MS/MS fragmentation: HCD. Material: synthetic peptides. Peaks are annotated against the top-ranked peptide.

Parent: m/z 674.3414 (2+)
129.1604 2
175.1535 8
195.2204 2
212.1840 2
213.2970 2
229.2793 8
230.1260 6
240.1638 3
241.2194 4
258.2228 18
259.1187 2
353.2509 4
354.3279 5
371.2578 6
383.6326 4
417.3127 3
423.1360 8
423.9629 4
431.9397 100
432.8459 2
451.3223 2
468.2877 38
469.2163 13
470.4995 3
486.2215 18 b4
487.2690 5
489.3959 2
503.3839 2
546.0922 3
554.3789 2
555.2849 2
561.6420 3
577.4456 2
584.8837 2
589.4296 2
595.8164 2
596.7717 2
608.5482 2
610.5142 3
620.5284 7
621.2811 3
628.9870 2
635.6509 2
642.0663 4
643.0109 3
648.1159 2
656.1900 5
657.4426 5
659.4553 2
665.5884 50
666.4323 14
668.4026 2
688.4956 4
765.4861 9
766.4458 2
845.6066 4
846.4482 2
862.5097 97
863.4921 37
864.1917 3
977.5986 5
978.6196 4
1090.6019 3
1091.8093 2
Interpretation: QEIDPPNHNKR
Probability correct: 60%
Not ruled out: n/a
Neutral mass: 1346.668 Da